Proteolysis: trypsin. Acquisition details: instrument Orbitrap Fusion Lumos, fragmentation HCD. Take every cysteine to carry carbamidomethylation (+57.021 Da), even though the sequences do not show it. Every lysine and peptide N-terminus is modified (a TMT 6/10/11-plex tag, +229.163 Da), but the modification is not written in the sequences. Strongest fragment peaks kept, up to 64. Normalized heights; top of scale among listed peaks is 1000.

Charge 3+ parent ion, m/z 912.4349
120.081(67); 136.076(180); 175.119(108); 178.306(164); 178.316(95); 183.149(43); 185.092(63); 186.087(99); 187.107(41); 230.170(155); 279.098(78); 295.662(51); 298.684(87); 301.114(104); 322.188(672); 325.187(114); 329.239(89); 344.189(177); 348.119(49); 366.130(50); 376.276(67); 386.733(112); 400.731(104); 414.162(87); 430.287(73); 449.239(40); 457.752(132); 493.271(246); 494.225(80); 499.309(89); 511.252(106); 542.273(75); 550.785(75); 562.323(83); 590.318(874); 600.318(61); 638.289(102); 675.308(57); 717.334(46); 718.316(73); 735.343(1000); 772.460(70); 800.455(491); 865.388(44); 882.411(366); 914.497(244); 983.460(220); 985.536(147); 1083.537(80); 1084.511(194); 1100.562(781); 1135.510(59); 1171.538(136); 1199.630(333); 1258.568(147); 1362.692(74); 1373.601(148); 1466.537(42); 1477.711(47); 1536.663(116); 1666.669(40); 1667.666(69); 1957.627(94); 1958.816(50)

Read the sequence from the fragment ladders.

Neutral precursor mass: 2734.283 Da, from m/z 912.4349 at charge 3+.

Here is the y series, read from the C-terminus and starting from water plus a proton (19.018):
y1 175.119: +156.101 = R
y2 322.188: +147.069 = F
y 638.289: +316.101 = a gap (residues unknown)
y 735.343: +97.054 = P
y 882.411: +147.068 = F
y 983.460: +101.049 = T
y 1084.511: +101.051 = T
y 1171.538: +87.027 = S
y 1258.568: +87.030 = S
y 1373.601: +115.033 = D
y 1536.663: +163.062 = Y
From the last y ion to the whole peptide (MH+): 1198.63 = a gap (residues unknown)

b fragments, read from the N-terminus, starting with one proton (1.007):
b1 329.239: +328.232 = V with the terminal +229.16
b2 430.287: +101.048 = T
b3 590.318: +160.031 = C(+57.02)
b5 800.455: +210.137 = a gap that fits L/I + P (order open)
b6 914.497: +114.042 = N
b7 985.536: +71.039 = A
b8 1100.562: +115.026 = D
b9 1199.630: +99.068 = V
b10 1362.692: +163.062 = Y
b11 1477.711: +115.019 = D

What the steps support is VTC[210.137]NADVYDSSTTFP[316.101]FR; they leave the rest open.

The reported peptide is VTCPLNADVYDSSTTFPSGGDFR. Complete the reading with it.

210.137 = PL (calculated 210.137)
316.101 = SGGD (calculated 316.102)
The whole peptide comes to 2734.275 Da, against 2734.283 measured.

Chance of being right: 99%
Explained peaks: 175.119 -> y1, 322.188 -> y2, 638.289 -> y6, 735.343 -> y7, 882.411 -> y8, 983.460 -> y9, 1084.511 -> y10, 1171.538 -> y11, 1258.568 -> y12, 1373.601 -> y13, 1536.663 -> y14, 329.239 -> b1, 430.287 -> b2, 590.318 -> b3, 800.455 -> b5, 914.497 -> b6, 985.536 -> b7, 1100.562 -> b8, 1199.630 -> b9, 1362.692 -> b10, 1477.711 -> b11, 717.334 -> y7-H2O, 718.316 -> y7-NH3, 865.388 -> y8-NH3, 1083.537 -> b8-NH3, 562.323 -> a3, 772.460 -> a5, 185.092 -> int PS, 186.087 -> int NA, 279.098 -> int YD, 301.114 -> int NAD, 325.187 -> int PLN, 348.119 -> int YDS-H2O, 366.130 -> int YDS, 414.162 -> int PSGGD, 511.252 -> int PLNAD, 120.081 -> immonium F, 136.076 -> immonium Y, 230.170 -> intact tag